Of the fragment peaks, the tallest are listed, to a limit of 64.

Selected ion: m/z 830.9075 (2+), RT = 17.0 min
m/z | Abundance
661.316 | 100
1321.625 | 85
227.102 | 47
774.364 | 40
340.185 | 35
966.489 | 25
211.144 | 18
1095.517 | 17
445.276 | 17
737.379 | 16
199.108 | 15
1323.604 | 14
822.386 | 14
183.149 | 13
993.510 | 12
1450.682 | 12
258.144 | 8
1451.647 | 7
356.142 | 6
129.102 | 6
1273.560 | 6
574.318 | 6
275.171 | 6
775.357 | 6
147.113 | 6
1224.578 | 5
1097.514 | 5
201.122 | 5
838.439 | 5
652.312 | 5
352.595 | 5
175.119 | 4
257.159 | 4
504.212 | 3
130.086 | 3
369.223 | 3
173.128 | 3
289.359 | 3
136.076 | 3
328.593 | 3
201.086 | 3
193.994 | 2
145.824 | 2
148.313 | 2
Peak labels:
y1-H2O	129.102
y1-NH3	130.086
imm(Y)	136.076
y1	147.113
a2	183.149
internal PQ[+0.9840]-CO	199.108
b2	211.144
internal PQ[+0.9840]	227.102
y2-H2O	257.159
y2-NH3	258.144
y2	275.171
b3	340.185
internal Q[+0.9840]PE	356.142
y4	445.276
y5	574.318
y12-H2O²⁺	652.312
y12²⁺	661.316
y6	737.379
y14²⁺	774.364
p-NH3²⁺	822.386
y9	966.489
y11	1224.578
b12	1273.560
y12	1321.625
Peptide call: LPQ[+0.9840]PEEGATYEGIQK (0.70) or IPQ[+0.9840]PEEGATYEGIQK (0.25)
Precursor neutral mass: 1659.800 Da

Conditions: Derived from Homo sapiens. The digestion used trypsin. For these spectra the fragmentation method was HCD.